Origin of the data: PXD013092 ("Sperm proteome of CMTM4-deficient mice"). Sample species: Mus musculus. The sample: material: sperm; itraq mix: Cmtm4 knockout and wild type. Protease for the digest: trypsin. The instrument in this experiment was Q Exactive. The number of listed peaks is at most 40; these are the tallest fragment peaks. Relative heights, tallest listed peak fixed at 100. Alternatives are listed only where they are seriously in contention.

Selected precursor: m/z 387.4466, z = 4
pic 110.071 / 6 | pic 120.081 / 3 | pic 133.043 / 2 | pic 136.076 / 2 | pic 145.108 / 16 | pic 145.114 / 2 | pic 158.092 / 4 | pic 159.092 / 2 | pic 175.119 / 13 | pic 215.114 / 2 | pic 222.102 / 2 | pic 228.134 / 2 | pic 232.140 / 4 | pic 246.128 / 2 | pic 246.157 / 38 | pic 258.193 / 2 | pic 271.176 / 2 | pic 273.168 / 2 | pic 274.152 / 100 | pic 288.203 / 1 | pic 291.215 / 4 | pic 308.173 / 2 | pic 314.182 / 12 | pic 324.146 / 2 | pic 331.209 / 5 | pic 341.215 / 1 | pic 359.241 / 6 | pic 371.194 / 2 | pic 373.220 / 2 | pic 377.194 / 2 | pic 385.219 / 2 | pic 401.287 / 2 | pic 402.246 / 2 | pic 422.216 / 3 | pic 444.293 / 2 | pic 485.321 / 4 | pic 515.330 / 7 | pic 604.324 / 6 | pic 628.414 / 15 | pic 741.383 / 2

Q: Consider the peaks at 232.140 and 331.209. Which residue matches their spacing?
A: The interval measures 99.069 and matches valine (V), residue mass 99.068.

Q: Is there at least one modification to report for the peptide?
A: Affirmative: an iTRAQ 4-plex tag on the N-terminus and carbamidomethylation on C7.

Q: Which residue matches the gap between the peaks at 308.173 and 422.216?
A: The gap comes to 114.043. The residue that fits is asparagine (N), residue mass 114.043.

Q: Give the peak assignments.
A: y1 (175.119), y2 (232.140), y3 (331.209), y4 (444.293), y5 (604.324), y6 (741.383), y6++ (371.194), b1 (308.173), b2 (422.216), y1-NH3 (158.092), y2-NH3 (215.114), y3-NH3 (314.182), Imm-H (110.071), Imm-C(cam) (133.043), Imm-Y (136.076), Imm-W (159.092), tag ion (145.108)

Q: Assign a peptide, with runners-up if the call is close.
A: [iTRAQ4plex]-YNPTWHC[Carbamidomethyl]IVGR
ID confidence: 99%